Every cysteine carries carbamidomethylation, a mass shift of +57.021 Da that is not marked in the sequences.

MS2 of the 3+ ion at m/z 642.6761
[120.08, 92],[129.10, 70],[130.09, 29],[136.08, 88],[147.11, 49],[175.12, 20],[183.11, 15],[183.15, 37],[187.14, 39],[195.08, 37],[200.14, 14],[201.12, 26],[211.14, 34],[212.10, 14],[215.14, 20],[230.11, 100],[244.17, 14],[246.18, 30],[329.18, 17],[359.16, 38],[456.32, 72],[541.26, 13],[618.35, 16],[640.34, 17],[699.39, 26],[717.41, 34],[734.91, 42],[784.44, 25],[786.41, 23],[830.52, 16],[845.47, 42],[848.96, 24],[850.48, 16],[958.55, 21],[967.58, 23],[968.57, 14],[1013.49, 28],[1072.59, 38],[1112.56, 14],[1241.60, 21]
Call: TQEVAGMELHQFVPLVK (almost certain, 99%)
Modifications: none
Error: -0.8 ppm
Explained intensity: 55%
Source protein: FZ domain-containing protein (LOC127366462, A0A8C4H0P9)
Protein positions: 171-187
Residues whose order the peaks leave open: T1-Q2, G6-L9, Q11-V13, P14-L15
Peak annotations:
* 147.11 = y1 +K
* 246.18 = y2 +V
* 456.32 = y4 +PL
* 830.52 = y7 +QFV
* 967.58 = y8 +H
* 699.39 = y12^2
* 734.91 = y13^2 +A
* 784.44 = y14^2 +V
* 848.96 = y15^2 +E
* 230.11 = b2 +TQ
* 359.16 = b3 +E
* 129.10 = y1-18
* 130.09 = y1-17
* 212.10 = b2-18
* 183.15 = internal PL-28
* 211.14 = internal PL
* 120.08 = Imm-F

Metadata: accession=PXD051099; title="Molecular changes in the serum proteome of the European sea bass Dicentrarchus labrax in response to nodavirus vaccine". Biological source: Dicentrarchus labrax. Experimental condition: material: blood serum. Protein digestion was performed with trypsin. Data were collected on Orbitrap Exploris 480.